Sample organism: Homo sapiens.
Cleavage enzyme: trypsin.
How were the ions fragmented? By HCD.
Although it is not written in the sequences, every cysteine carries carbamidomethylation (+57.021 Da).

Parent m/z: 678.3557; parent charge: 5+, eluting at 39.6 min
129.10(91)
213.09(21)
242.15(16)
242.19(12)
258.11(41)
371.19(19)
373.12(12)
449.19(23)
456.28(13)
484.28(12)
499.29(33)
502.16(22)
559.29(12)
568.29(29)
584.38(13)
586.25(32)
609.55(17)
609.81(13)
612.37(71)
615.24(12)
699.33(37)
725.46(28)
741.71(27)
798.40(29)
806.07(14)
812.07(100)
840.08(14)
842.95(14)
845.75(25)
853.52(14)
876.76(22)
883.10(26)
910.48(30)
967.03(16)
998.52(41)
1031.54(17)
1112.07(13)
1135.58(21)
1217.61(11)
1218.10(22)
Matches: {"LKGEALLQTPDCEIKEEGKIHSLVLHNCR": 0.99}
Precursor error: -0.5 ppm; Intensity explained: 75%; Source protein: Titin (TTN, Q8WZ42); Residues: 13068-13096; Precursor neutral mass: 3386.742 Da; Order not fixed by the main ion series: L1-K2, G3-A5, P10-C12, K15-I20, S22-L23, N27-R29
Annotation:
449.19: y3+
586.25: y4+
699.33: y5+
798.40: y6+
998.52: y8+
1135.58: y9+
568.29: y9++
910.48: y15++
967.03: y16++
1031.54: y17++
1217.61: y20++
812.07: y20+++
845.75: y21+++
242.19: b2+
499.29: b5+
612.37: b6+
725.46: b7+
853.52: b8+
559.29: y9-H2O++
584.38: a6+
213.09: internal-PD
242.15: internal-LQ
258.11: internal-GEA
371.19: internal-GEAL
373.12: internal-PDC
456.28: internal-LLQT
502.16: internal-PDCE
615.24: internal-PDCEI
1218.10: y20++ M+1